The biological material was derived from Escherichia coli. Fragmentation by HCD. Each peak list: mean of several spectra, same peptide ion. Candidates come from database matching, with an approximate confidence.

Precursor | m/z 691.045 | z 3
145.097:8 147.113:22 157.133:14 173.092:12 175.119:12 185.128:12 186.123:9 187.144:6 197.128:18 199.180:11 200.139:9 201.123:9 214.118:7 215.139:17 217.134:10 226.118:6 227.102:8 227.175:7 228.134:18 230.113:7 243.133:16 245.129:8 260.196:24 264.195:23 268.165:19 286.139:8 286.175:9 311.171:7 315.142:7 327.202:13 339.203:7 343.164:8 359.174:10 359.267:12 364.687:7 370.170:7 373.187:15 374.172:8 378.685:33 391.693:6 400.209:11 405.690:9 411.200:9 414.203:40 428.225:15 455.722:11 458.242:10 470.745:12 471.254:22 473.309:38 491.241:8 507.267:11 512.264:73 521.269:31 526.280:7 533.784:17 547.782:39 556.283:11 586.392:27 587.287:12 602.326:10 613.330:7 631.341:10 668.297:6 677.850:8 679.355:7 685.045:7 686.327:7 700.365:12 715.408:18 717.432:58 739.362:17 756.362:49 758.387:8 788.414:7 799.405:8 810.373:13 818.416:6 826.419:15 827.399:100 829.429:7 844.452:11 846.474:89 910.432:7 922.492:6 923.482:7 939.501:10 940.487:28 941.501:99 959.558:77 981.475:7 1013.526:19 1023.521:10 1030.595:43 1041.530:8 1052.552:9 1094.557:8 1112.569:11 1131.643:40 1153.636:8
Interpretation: AGNK[Carbamidomethyl]GAEAALTALEMINVLK
Confidence: likely, 65%
Other possibilities: [Carbamidomethyl]-AGNKGAEAALTALEMINVLK [unlikely, 25%]; AGNKGAE[Carbamidomethyl]AALTALEMINVLK [unlikely, 10%]
Protein: 6,7-dimethyl-8-ribityllumazine synthase (ribE, P61714)
Residues: 133-152
Organism: Escherichia coli
Peak assignments for the leading candidate:
827.399	b9+
846.474	y7+
959.558	y8+
512.264	b11-H2O++
717.432	y6+
756.362	b8+
1030.595	y9+
414.203	b9++
1131.643	y10+
547.782	b12-H2O++
473.309	y4+
378.685	b8++
521.269	b11++
940.487	b10+
586.392	y5+
260.196	y2+
147.113	y1+
268.165	int ALT-H2O
1013.526	a11+
228.134	int IN
197.128	int LT-H2O
215.139	int LT
243.133	int LE
428.225	b4+
157.133	int AL-CO
327.202	int INV
810.373	b9-NH3+
470.745	b10++
173.092	int TA
359.267	y3+
185.128	int AL
556.283	b6+
1112.569	b12+
458.242	int MINV
359.174	int MIN
217.134	int MI-CO
1023.521	b11-H2O+
200.139	int IN-CO
186.123	int NV-CO
405.690	b9-NH3++
411.200	b4-NH3+
286.175	int ALT
145.097	int TA-CO
677.850	b14++
1094.557	b12-H2O+
245.129	int MI
1041.530	b11+
374.172	int LEM
343.164	b7++
799.405	a9+
370.170	b8-NH3++
685.045	precursor-H2O+++
214.118	int NV
613.330	b13++
668.297	b7-NH3+
187.144	int LT-CO